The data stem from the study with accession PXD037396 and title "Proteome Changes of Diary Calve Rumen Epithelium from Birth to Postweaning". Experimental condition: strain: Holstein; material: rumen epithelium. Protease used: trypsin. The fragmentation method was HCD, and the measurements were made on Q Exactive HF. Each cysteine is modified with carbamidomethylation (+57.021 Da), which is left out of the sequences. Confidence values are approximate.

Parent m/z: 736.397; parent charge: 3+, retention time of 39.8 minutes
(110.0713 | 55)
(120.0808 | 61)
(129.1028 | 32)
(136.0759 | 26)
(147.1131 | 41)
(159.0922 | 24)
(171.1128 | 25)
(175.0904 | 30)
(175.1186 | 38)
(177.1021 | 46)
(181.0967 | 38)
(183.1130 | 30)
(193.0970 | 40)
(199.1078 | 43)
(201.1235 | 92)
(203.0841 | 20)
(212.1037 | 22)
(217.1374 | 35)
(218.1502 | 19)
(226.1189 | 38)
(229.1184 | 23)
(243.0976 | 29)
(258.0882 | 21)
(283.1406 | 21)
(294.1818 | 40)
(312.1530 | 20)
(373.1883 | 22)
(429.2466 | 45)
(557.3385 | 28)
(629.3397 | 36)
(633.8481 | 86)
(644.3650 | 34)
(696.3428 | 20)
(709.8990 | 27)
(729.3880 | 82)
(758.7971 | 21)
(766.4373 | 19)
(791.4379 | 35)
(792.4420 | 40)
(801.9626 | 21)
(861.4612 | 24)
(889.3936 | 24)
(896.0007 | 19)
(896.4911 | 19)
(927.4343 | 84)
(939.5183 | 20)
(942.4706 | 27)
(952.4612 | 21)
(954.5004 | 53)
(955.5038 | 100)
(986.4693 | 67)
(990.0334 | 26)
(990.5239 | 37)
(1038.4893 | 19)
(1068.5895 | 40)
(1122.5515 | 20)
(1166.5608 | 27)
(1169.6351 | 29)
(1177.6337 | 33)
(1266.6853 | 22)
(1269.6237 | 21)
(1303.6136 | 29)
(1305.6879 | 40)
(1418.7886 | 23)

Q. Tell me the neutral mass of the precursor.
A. Neutral mass = 3 × (m/z − 1.00728) = 2206.169 Da.

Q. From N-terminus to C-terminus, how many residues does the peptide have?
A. Its length is 20 residues.

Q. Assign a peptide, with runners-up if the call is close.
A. {"EVTSSTALIQTSKTEITELR": "99%"}

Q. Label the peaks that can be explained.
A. y1 = 175.12, y7 = 861.46, y10 = 1177.63, y11 = 1305.69, y12 = 1418.79, y12++ = 709.90, y13++ = 766.44, y14++ = 801.96, y16++ = 896.00, y17++ = 939.52, y18++ = 990.03, b2 = 229.12, b3-H2O = 312.15, a2 = 201.12

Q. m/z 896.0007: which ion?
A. At m/z 896.0007 the ion is y16++, which denotes the last 16 residues (STALIQTSKTEITELR), charge 2+.